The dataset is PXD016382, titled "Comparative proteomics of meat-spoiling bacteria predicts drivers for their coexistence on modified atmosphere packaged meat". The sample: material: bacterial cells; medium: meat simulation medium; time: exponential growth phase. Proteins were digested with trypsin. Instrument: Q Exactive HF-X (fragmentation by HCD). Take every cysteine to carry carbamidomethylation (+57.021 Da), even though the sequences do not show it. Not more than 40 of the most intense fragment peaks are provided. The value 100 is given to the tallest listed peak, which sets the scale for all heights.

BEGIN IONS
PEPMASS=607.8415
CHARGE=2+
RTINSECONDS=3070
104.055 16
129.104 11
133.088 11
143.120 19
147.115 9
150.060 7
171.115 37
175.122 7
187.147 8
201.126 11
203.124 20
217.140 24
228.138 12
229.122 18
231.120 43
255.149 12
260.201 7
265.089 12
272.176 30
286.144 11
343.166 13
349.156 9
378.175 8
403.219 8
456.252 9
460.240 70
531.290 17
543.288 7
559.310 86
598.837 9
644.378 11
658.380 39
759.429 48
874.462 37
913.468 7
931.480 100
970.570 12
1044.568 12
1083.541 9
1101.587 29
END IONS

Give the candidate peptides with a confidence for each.
LGLGDTVVGMPR
Confidence in the match: 99%
Alternative assignments: none

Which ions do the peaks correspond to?
y1+ +R 175.12
y2+ +P 272.18
y3+ +M 403.22
y4+ +G 460.24
y5+ +V 559.31
y6+ +V 658.38
y7+ +T 759.43
y8+ +D 874.46
y9+ +G 931.48
y10+ +L 1044.57
y11+ +G 1101.59
b2+ +LG 171.12
b5+ +LGD 456.25
y2-NH3+ 255.15
y9-H2O+ 913.47
a2+ 143.12
precursor-H2O++ 598.84
internal TV 201.13
internal GLG 228.14
internal LGD 286.14
internal GLGD 343.17
imm M 104.06

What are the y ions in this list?
y1, y2, y3, y4, y5, y6, y7, y8, y9, y10 and y11.

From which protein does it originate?
ABC transporter (CNY62_05450, A0A1D2KLY8, Brochothrix thermosphacta), residues 67 to 78 (not unique: other genes encoding it, 1).